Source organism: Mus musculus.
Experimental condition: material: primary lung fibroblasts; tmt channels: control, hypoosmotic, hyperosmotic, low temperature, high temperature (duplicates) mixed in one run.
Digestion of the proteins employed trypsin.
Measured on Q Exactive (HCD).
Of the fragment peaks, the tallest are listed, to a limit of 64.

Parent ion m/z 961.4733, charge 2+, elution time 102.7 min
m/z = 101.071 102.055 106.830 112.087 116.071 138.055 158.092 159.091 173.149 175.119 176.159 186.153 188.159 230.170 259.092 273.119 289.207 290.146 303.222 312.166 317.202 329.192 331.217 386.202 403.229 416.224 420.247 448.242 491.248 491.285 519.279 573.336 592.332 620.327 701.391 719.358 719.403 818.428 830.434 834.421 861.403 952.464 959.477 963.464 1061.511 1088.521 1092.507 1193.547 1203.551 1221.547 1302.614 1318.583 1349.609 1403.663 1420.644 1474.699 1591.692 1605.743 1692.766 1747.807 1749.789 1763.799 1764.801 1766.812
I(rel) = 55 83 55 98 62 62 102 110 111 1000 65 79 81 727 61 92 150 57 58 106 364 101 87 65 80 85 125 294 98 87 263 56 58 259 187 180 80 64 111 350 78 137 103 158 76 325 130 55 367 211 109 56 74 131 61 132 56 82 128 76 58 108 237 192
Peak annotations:
175.12 → y(1)
290.15 → y(2)
403.23 → y(3)
573.34 → y(5)
701.39 → y(6)
830.43 → y(7)
959.48 → y(8)
1088.52 → y(9)
1203.55 → y(10)
1302.61 → y(11)
1403.66 → y(12)
1474.70 → y(13)
1605.74 → y(14)
317.20 → b(1)
448.24 → b(2)
519.28 → b(3)
620.33 → b(4)
834.42 → b(6)
963.46 → b(7)
1092.51 → b(8)
1221.55 → b(9)
1349.61 → b(10)
1420.64 → b(11)
158.09 → y(1)-17
273.12 → y(2)-17
386.20 → y(3)-17
289.21 → a(1)
420.25 → a(2)
491.29 → a(3)
592.33 → a(4)
1193.55 → a(9)
952.46 → precursor-18^2+
259.09 → int. EE
101.07 → Imm-Q
102.06 → Imm-E
112.09 → Imm-R-17
230.17 → whole tag
Proposed peptides:
#1 (+229.16)-SMATVDEEEQAVLDR (99%)
Monoisotopic mass: 1920.9302 Da | Precursor error: +1.0 ppm | Intensity explained: 73% | Backbone bonds with an ion: 14 of 14 | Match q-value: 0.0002 | Organism: Mus musculus | Precursor neutral mass: 1920.932 Da | Stretches of unproven order: none
Further peaks fit a co-eluting peptide: (+229.16)-TC(+57.02)IDVNEC(+57.02)WVSPGR (2+, m/z 961.46): y(3) 329.19, y(4) 416.22, b(2) 491.25, b(4) 719.36, b(5) 818.43, y(7) 861.40, b(7) 1061.51, y(11) 1318.58, y(13) 1591.69, b(13) 1747.81